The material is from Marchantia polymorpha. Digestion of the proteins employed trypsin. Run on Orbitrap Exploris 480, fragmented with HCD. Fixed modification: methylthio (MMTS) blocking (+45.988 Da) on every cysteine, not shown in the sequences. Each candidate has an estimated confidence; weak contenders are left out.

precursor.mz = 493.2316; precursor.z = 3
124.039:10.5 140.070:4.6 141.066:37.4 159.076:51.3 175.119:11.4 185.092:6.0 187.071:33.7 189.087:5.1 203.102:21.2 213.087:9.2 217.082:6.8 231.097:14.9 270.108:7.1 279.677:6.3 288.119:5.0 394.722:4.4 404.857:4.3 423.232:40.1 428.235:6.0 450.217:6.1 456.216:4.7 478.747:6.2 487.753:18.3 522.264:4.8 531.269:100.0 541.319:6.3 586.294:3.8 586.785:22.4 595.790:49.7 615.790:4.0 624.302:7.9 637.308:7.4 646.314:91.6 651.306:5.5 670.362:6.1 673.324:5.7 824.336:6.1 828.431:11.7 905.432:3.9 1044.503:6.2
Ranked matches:
1. GETESEGTELNRR 0.99
Monoisotopic mass: 1476.6805 Da; Precursor mass error: -5.1 ppm; Bonds covered: 8 of 12; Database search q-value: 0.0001
Fragment assignments: 159.08 [a2], 175.12 [y1], 187.07 [b2], 189.09 [int. ES-CO], 203.10 [int. ET-CO], 213.09 [int. ET-H2O], 217.08 [int. ES], 231.10 [int. ET], 270.11 [b3-H2O], 279.68 [y4 2+], 288.12 [b3], 394.72 [y6 2+], 423.23 [y7 2+], 428.24 [y3-NH3], 478.75 [y8-H2O 2+], 487.75 [y8 2+], 522.26 [y9-H2O 2+], 531.27 [y9 2+], 541.32 [y4-NH3], 586.79 [y10-H2O 2+], 595.79 [y10 2+], 637.31 [y11-H2O 2+], 646.31 [y11 2+], 670.36 [y5-NH3], 828.43 [y7-NH3], 1044.50 [y9-NH3]